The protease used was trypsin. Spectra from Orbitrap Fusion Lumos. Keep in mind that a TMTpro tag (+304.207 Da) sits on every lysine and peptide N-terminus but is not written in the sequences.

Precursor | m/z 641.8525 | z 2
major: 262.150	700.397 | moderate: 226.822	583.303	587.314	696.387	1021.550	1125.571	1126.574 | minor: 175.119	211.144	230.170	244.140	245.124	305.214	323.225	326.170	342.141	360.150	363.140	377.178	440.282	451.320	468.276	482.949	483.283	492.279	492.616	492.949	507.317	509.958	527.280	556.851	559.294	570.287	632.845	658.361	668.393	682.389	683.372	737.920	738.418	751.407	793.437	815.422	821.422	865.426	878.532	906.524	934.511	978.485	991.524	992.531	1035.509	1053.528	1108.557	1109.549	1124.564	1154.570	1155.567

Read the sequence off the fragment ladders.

The precursor m/z of 641.8525 at charge 2+ translates to a neutral mass of 1281.690 Da.

For the y series, read from the C-terminus and start from water plus a proton (19.018):
y1 175.119: +156.101 = R
y2 262.150: +87.031 = S
y3 377.178: +115.028 = D
y5 587.314: +210.136 = perhaps L/I + P (order unknown)
y6 700.397: +113.083 = L/I
y7 815.422: +115.025 = D
Beyond the last y ion, up to the whole peptide (MH+): 467.28 = Y with the terminal +304.21

From the N-terminus, the b series, with one proton (1.007) as its origin:
b1 468.276: +467.269 = Y with the terminal +304.21
b2 583.303: +115.027 = D
b3 696.387: +113.084 = L/I
b4 793.437: +97.050 = P
b5 906.524: +113.087 = L/I
b6 1021.550: +115.026 = D
MH+ - H2O - last b ion: 243.14 = perhaps R + S (order unknown)

Sequence matched: YDLPIDSR (theoretical mass 1281.689 Da). The ladders do not distinguish L from I.

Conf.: 99%
Fragment assignments:
175.119: y(1)
211.144: internal-LP
244.140: y(2)-H2O
245.124: y(2)-NH3
262.150: y(2)
305.214: whole tag
326.170: internal-DLP
360.150: y(3)-NH3
377.178: y(3)
440.282: a(1)
468.276: b(1)
570.287: y(5)-NH3
583.303: b(2)
587.314: y(5)
632.845: precursor-H2O^2
668.393: a(3)
682.389: y(6)-H2O
683.372: y(6)-NH3
696.387: b(3)
700.397: y(6)
793.437: b(4)
815.422: y(7)
878.532: a(5)
906.524: b(5)
1021.550: b(6)